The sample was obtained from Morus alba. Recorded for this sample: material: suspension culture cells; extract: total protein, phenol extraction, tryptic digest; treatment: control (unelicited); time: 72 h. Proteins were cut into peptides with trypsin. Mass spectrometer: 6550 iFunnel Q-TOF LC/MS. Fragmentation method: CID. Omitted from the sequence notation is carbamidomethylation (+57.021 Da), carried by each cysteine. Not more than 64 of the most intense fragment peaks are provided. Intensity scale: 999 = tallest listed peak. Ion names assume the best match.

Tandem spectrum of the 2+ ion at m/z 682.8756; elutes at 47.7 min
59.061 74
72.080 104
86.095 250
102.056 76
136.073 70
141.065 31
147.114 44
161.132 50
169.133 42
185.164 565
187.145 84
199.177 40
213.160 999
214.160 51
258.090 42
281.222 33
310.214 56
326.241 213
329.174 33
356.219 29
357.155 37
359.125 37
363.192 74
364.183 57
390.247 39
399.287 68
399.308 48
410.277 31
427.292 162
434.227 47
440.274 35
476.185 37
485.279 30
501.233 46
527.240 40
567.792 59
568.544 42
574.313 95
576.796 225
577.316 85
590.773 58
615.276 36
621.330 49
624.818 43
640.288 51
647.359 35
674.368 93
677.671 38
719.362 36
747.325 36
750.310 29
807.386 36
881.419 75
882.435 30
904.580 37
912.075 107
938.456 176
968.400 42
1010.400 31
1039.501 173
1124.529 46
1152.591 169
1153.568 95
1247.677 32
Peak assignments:
- y1 +K, 147.114
- y3 +SE, 363.192
- y4 +A, 434.227
- y8, 881.419
- y9 +G, 938.456
- y10 +T, 1039.501
- y11 +L, 1152.591
- y11++, 576.796
- b2 +VI, 213.160
- b3 +L, 326.241
- b4 +T, 427.292
- y11-H2O++, 567.792
- y12-H2O, 1247.677
- y12-NH3++, 624.818
- a2, 185.164
- precursor-NH3++, 674.368
- Imm-V, 72.080
- Imm-L/I, 86.095
- Imm-E, 102.056
- Imm-Y, 136.073
First choice: VILTGYNGIASEK
How sure: 0.99
Modifications: none; Molecular formula: C61H101N15O20; Calculated mass: 1363.7347 Da; Error: +1.4 ppm; Share of listed intensity explained: 64%; Backbone bonds with an ion: 7 of 12; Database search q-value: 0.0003; Protein match: Pollen-specific protein C13 (L484_021545, W9SH60); Precursor neutral mass: 1363.737 Da; Stretches of unproven order: V1-I2, Y6-I9, S11-E12